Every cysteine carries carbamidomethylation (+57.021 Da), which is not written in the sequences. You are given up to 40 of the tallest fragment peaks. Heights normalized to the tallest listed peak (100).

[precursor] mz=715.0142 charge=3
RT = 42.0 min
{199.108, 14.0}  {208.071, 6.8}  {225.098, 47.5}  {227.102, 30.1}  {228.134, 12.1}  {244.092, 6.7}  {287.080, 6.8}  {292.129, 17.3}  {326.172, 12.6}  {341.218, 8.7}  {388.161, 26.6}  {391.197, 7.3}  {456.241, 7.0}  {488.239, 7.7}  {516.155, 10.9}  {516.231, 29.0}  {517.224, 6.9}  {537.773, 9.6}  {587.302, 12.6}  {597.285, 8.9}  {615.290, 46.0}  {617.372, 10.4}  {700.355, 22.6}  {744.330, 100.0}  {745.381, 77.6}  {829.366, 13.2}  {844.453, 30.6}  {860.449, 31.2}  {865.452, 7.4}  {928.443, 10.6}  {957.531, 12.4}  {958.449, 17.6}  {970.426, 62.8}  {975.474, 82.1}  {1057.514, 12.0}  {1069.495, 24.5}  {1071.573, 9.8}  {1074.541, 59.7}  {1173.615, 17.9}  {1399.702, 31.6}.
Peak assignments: 860.449 y(7), 975.474 y(8), 488.239 y(8)++, 1074.541 y(9), 537.773 y(9)++, 1173.615 y(10), 587.302 y(10)++, 1399.702 y(12), 700.355 y(12)++, 225.098 b(2), 388.161 b(3), 615.290 b(5), 744.330 b(6), 970.426 b(8), 1069.495 b(9), 958.449 y(8)-NH3, 1057.514 y(9)-NH3, 597.285 b(5)-H2O, 199.108 internal-EP-CO, 227.102 internal-EP, 228.134 internal-QV, 244.092 internal-NE, 292.129 internal-YQ, 326.172 internal-VEP, 391.197 internal-YQV
Suggested sequence: SHYQVEPEVVDNENEKVK
Confidence: 99%
Elemental formula: C92H143N25O34 | Precursor mass error: -1.0 ppm | Bond coverage: 8 of 17 | From protein: TonB-dependent receptor domain protein (PBR_2767, D8DZ54) | Species: Segatella baroniae | Residues the ladder does not order: S1-H2, Q4-V5, P7-E8, N12-K18

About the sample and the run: The sample was sourced from Segatella baroniae B14. Sample conditions: strain: B14; material: cells; medium: M2-B. The proteins underwent trypsin digestion. Note that the data were acquired on Q Exactive HF with HCD fragmentation.